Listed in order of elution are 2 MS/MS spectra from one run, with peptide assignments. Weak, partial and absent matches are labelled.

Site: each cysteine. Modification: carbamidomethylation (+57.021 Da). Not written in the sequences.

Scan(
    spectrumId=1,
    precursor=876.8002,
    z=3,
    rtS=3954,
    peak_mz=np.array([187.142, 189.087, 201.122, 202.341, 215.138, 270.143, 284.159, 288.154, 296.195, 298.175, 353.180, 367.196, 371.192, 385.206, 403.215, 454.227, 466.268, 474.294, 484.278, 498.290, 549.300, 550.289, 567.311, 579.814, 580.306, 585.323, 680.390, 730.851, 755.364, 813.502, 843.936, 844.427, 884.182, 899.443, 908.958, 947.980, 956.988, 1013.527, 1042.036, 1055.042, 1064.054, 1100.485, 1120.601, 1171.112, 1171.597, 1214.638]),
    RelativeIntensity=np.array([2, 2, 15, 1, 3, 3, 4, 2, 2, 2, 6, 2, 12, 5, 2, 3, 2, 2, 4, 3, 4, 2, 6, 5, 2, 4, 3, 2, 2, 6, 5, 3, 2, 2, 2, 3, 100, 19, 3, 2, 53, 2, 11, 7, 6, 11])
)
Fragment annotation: none
Best hit: unassigned
Observed mass: 2627.379 Da

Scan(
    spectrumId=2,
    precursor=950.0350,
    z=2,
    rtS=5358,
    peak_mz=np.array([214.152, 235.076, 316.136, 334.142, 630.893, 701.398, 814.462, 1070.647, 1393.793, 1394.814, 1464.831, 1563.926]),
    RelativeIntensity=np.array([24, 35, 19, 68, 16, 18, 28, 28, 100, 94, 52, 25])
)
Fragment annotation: 701.398 -> y7, 1393.793 -> y14, 1464.831 -> y15, 1563.926 -> y16, 235.076 -> b2, 334.142 -> b3, 316.136 -> b3-H2O
Best hit: M[Oxidation]SVVAPNLAALIGEIVGAR as its M+2 isotope, probable
Monoisotopic mass: 1896.0503 Da | Intensity explained: 63% | Observed mass: 1898.055 Da (M+2 peak)

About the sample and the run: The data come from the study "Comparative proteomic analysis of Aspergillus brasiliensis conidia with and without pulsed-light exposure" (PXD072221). This one is from Aspergillus brasiliensis CBS 101740. Sample details: strain: CBS 101740; material: conidia; treatment: pulsed light; dose: 1.24 J/cm2. Proteins were proteolysed with trypsin. Acquisition was done on Q Exactive HF.